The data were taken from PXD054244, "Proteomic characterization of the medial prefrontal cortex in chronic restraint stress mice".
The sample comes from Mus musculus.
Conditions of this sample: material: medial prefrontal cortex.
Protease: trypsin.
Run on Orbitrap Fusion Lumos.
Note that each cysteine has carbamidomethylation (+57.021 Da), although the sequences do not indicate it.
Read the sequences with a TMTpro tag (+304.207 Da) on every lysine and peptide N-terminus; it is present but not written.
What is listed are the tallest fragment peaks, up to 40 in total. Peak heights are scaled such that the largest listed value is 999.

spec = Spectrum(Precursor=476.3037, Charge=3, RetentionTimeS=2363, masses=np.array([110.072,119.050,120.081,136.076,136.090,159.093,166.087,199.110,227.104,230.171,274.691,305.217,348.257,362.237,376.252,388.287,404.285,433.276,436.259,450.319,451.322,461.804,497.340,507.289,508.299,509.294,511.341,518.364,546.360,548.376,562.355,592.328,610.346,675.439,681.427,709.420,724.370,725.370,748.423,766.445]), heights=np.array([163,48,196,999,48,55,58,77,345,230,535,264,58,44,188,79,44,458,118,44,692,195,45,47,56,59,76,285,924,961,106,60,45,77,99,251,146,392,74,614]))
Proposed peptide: AGLYGLPK
Conf.: 99%
Calculated monoisotopic mass: 1425.8841 Da
Mass error: +3.6 ppm
Share of listed intensity explained: 68%
Cleavages seen: 7 of 7
Protein: Fatty acid synthase (Fasn, P19096)
Order not fixed by the main ion series: none
Annotated peaks: 451.322 y1+, 548.376 y2+, 274.691 y2++, 376.252 b1+, 433.276 b2+, 546.360 b3+, 709.420 b4+, 766.445 b5+, 348.257 a1+, 518.364 a3+, 681.427 a4+, 136.076 imm Y, 305.217 whole tag